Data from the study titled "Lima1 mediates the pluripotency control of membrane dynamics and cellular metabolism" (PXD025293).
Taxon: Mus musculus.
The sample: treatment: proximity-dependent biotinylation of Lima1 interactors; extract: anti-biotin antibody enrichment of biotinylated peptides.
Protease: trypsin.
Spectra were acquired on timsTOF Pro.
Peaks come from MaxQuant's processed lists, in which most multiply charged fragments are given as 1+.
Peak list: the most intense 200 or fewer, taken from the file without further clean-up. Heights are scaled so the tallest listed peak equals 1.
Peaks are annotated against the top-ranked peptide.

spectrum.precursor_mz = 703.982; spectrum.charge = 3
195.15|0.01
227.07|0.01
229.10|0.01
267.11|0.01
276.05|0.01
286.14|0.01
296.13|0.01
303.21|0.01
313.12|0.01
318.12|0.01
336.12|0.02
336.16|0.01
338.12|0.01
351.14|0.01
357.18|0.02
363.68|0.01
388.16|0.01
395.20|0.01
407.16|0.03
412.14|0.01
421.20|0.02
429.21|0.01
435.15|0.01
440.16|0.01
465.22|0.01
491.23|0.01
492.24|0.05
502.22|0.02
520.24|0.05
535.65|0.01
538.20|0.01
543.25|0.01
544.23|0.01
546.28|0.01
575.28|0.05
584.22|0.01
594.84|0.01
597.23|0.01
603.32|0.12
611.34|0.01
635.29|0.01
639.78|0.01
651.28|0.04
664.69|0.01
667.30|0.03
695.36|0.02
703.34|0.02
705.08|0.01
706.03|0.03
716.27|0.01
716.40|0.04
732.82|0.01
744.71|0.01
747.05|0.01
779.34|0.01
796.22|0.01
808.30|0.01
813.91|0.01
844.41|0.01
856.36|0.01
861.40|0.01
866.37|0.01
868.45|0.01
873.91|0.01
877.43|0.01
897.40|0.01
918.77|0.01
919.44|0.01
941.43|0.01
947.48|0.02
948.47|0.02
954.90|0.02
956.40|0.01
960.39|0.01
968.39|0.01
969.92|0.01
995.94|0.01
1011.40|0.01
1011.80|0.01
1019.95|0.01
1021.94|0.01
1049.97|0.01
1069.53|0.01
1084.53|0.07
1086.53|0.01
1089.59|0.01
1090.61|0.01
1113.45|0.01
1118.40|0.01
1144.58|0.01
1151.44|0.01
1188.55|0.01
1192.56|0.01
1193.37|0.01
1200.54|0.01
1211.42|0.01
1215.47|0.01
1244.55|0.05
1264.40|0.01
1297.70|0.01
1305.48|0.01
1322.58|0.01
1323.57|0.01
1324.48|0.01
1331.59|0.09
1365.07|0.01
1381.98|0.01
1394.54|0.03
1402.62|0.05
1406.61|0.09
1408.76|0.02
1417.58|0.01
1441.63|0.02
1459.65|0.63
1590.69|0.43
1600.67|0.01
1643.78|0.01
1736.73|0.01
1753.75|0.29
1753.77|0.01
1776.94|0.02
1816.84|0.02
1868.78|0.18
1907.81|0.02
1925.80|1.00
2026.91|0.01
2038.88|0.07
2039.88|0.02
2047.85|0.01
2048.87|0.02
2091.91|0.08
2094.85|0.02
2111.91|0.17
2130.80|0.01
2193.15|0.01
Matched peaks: internal LGD = 286.14; internal GDY = 336.12; b4 = 357.18; internal C[Carbamidomethyl]IGG = 388.16; a5 = 492.24; b5-H2O = 502.22; b5 = 520.24; y6 = 603.32; b6 = 651.28; y7 = 716.40; b8 = 779.34; b9 = 866.37; y9 = 947.48; y19++ = 1019.95; y10 = 1084.53; y11 = 1244.55; y12 = 1331.59; b13 = 1394.54; y13 = 1402.62; y14-H2O = 1441.63; y14 = 1459.65; y15 = 1590.69; y16-NH3 = 1736.73; y16 = 1753.75; y17 = 1868.78; y18 = 1925.80; y19 = 2038.88; y19 13C = 2039.88
Candidate peptides:
- ALGDYMGASC[Carbamidomethyl]HAC[Carbamidomethyl]IGGTNVR - 99%
Matched intensity: 72%
Backbone bonds with an ion: 13 of 19
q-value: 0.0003
Protein: Eukaryotic initiation factor 4A-I (Eif4a1, P60843)
Residues: 122-141
Protein's organism: Mus musculus
Precursor neutral mass: 2108.924 Da
Order taken from the database: A12-C13, G15-R20